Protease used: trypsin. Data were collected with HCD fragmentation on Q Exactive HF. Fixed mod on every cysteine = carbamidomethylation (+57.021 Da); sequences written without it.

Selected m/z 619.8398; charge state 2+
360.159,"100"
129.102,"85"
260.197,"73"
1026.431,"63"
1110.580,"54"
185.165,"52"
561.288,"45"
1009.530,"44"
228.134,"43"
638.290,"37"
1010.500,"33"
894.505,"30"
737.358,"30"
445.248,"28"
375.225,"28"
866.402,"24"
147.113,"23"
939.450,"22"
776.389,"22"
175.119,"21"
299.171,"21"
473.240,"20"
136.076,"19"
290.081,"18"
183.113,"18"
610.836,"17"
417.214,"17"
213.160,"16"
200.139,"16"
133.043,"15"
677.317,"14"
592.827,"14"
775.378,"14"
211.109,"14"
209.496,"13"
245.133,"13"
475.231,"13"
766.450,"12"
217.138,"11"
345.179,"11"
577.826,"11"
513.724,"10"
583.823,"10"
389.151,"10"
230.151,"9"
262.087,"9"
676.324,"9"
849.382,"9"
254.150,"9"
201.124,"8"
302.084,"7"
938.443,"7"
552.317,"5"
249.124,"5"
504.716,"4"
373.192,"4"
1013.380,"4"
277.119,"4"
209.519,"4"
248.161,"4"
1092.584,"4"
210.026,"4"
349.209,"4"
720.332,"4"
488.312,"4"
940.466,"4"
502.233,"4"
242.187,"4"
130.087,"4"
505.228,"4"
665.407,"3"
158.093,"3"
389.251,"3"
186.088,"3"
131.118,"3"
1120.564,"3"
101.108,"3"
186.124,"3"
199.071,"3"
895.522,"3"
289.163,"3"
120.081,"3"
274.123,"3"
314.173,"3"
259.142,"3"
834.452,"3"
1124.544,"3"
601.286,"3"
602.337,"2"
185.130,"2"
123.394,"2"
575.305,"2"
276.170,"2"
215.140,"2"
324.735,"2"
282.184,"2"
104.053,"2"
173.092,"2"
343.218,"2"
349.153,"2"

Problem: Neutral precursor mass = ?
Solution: 1237.665 Da, from (m/z − 1.00728) × 2.

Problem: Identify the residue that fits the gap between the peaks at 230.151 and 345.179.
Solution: That is a gap of 115.028, so it matches aspartate (D) (residue mass 115.027).

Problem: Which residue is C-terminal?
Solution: Arginine, symbol R.

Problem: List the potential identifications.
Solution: KTDGATLYITR
Estimated confidence: confident, 99%

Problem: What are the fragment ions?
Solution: {"101.108": "a1", "136.076": "Imm-Y", "158.093": "y1-NH3", "175.119": "y1", "230.151": "b2", "259.142": "y2-NH3", "276.170": "y2", "345.179": "b3", "389.251": "y3", "473.240": "b5", "552.317": "y4", "610.836": "p-H2O²⁺", "665.407": "y5", "766.450": "y6", "894.505": "y8", "1009.530": "y9", "1092.584": "y10-H2O", "1110.580": "y10"}
Another precursor seems to contribute: VICEVYNADR, charge 2, m/z 619.79; its peaks: b2 213.160, b3 373.192, y4 475.231, b4 502.233, y5 638.290, y6 737.358, y7 866.402, y8 1026.431